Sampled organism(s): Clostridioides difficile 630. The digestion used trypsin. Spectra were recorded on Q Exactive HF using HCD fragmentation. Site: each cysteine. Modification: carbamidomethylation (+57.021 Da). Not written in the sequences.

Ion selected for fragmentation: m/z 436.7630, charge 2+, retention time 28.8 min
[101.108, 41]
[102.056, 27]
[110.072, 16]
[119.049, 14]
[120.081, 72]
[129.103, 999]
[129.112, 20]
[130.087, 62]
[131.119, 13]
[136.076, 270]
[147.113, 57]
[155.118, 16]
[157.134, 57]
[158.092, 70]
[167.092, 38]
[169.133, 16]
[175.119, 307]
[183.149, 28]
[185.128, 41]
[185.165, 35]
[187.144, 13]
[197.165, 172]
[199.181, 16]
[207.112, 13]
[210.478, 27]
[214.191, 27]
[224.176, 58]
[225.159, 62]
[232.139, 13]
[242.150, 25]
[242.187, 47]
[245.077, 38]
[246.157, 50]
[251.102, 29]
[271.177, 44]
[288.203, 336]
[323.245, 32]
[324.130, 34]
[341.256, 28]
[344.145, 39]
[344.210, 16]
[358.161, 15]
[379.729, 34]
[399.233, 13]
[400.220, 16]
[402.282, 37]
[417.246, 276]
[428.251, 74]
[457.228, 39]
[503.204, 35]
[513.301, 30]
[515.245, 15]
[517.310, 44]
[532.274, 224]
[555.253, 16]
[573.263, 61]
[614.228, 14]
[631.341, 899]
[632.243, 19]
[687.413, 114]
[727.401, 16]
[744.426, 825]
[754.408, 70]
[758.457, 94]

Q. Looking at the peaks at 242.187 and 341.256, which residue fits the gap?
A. That is a gap of 99.069, so it matches valine (V) (residue mass 99.068).

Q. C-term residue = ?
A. Arginine, written R.

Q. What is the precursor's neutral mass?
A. The calculation (m/z − 1.00728) × 2 returns 871.511 Da.

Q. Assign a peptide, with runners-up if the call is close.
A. KLVDELR - 99%

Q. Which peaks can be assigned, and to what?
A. 101.108 (a1), 102.056 (immonium E), 129.112 (immonium R), 158.092 (y1-NH3), 175.119 (y1), 214.191 (a2), 224.176 (b2-H2O), 225.159 (b2-NH3), 242.187 (b2), 245.077 (internal DE), 271.177 (y2-NH3), 288.203 (y2), 323.245 (b3-H2O), 341.256 (b3), 344.145 (internal VDE), 358.161 (internal DEL), 399.233 (y3-H2O), 400.220 (y3-NH3), 417.246 (y3), 428.251 (p-NH3++), 457.228 (internal LVDE), 515.245 (y4-NH3), 532.274 (y4), 631.341 (y5), 727.401 (y6-NH3), 744.426 (y6)

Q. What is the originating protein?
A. Oxidative stress glutamate synthase (CD630_08280, Q18A21), residues 281 to 287.

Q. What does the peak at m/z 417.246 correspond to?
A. m/z 417.246 represents y3, namely the last 3 residues (ELR), charge 1+.